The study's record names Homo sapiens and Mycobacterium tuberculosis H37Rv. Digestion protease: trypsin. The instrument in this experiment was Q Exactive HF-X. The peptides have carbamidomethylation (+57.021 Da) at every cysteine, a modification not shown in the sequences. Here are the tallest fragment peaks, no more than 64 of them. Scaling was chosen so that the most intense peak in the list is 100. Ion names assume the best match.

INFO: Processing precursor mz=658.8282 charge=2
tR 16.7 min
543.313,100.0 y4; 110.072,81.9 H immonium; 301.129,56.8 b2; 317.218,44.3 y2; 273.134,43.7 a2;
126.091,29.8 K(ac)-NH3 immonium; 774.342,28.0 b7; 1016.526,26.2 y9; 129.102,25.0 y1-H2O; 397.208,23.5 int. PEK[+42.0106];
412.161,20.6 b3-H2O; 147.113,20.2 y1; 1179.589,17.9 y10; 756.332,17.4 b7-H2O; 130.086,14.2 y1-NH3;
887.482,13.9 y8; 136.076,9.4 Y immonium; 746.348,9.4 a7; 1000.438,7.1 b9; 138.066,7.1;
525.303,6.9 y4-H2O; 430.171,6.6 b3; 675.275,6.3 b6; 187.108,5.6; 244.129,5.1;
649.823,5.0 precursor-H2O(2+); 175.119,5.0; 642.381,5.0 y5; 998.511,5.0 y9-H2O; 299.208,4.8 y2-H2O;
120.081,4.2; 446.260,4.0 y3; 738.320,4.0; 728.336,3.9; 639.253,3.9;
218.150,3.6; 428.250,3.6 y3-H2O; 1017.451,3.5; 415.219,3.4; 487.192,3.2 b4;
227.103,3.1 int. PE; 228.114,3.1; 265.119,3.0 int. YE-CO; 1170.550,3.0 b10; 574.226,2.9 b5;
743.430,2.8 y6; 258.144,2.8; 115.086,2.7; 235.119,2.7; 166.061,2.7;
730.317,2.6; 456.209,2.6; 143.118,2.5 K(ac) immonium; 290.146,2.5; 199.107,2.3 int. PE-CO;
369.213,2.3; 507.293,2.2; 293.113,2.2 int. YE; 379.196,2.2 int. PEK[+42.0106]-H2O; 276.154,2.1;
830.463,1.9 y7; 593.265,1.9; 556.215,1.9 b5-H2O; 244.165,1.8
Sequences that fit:
  HYEGSTVPEK[+42.0106]K, probability 0.90
Formula: C58H89N15O20 | Theoretical neutral mass: 1315.6408 Da | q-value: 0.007 | Protein match: Haptoglobin (HP, P00738) | Protein positions: 312-322 | Organism: Homo sapiens